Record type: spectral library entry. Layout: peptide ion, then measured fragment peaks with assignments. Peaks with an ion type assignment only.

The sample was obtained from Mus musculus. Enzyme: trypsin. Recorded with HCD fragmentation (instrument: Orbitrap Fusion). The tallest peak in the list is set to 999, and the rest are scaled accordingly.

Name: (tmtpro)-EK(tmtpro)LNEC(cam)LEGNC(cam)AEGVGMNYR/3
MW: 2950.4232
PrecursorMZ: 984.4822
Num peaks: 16
175.12 513 y1
338.18 371 y2
434.26 474 b1
547.35 417 b4++
547.85 472 b4++ isotope
611.87 700 b5++
640.29 552 y5
691.88 742 b6++
748.43 454 b7++
776.84 354 y14-NH3++
796.38 975 y7
812.96 827 b8++
978.81 599 precursor-NH3+++
996.46 809 y9
1156.49 481 y10
1327.55 999 y12
Chance of being right: 99%

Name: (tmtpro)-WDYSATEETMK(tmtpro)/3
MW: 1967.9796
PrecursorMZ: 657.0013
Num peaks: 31
102.06 132 imm. E
104.05 71 imm. M
136.08 230 imm. Y
159.09 80 imm. W
203.10 89 int(TE-CO)
213.09 119 int(TE-H2O)
231.10 120 int(TE)
241.08 73 int(EE-H2O)
259.09 52 int(EE)
305.22 134 whole tag
342.13 45 int(TEE-H2O)
360.14 50 int(TEE)
451.32 999 y1
491.30 127 b1
582.36 454 y2
606.32 630 b2
683.41 286 y3
741.39 77 a3
769.39 375 b3
794.44 69 y4-H2O
812.45 130 y4
828.43 45 a4
838.41 281 b4-H2O
856.42 330 b4
899.46 61 a5
909.44 85 b5-H2O
927.45 264 b5
941.49 44 y5
1010.49 123 b6-H2O
1028.50 100 b6
1157.54 55 b7
Chance of being right: 99%

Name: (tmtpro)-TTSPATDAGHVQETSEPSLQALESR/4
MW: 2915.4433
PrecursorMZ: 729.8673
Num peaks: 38
101.07 92 imm. Q
102.06 144 imm. E
110.07 220 imm. H
157.10 152 int(SP-CO)
167.08 157 int(SP-H2O)
175.12 85 y1
185.09 241 int(SP)
262.15 429 y2
343.19 151 y6-H2O++
365.20 82 int(HVQ)
391.19 236 y3
500.78 403 y9++
504.28 345 y4
575.32 884 y5
622.32 595 b10++
662.84 83 b11-H2O++
671.85 283 b11++
685.36 106 y6-H2O
686.35 182 y6-NH3
703.38 955 y6
735.88 386 b12++
800.41 703 b13++
816.46 286 y7
841.92 219 b14-H2O++
850.93 182 b14++
885.44 243 b15-H2O++
894.45 136 b15++
903.50 432 y8
949.96 396 b16-H2O++
958.97 532 b16++
978.51 196 b7
982.53 82 y9-H2O
1000.55 999 y9
1042.00 171 b18-H2O++
1042.51 342 b18-NH3++
1049.55 97 b8
1106.57 280 b9
1342.71 131 b11
Chance of being right: 99%

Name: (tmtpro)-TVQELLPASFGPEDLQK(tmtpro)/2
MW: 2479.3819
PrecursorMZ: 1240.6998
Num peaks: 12
305.22 202 whole tag
406.27 391 b1
451.32 519 y1
477.34 206 a2
505.33 307 b2
579.38 202 y2
633.39 465 b3
692.47 317 y3
762.44 917 b4
875.52 999 b5
988.61 860 b6
1090.61 282 y7
Chance of being right: 99%